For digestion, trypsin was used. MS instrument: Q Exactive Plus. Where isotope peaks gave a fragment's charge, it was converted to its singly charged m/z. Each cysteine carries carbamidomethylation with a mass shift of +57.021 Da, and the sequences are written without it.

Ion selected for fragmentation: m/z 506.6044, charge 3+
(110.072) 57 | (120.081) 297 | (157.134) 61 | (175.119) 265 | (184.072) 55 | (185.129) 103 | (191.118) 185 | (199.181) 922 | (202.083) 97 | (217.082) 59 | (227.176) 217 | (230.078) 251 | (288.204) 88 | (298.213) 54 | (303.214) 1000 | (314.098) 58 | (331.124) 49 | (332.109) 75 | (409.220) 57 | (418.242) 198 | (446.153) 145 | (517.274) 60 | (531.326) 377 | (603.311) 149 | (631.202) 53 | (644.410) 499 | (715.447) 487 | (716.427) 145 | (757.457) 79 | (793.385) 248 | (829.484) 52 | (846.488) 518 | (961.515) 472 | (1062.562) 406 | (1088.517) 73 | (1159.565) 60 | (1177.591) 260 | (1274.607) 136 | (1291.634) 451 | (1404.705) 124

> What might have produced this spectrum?
LLNDTDMAIIDKR - very high, 99%

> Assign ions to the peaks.
303.214 → y2
199.181 → a2
846.488 → y7
644.410 → y5
715.447 → y6
961.515 → y8
1291.634 → y11
1062.562 → y9
531.326 → y4
175.119 → y1
1177.591 → y10
230.078 → internal-ND
227.176 → b2
418.242 → y3
446.153 → internal-NDTD
1274.607 → y11-NH3
1404.705 → y12
185.129 → internal-AI
202.083 → internal-ND-CO
332.109 → internal-DTD
157.134 → internal-AI-CO
217.082 → internal-DT
314.098 → internal-DTD-H2O
298.213 → internal-AII
331.124 → internal-NDT

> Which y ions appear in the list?
y1, y2, y3, y4, y5, y6, y7, y8, y9, y10, y11 and y12.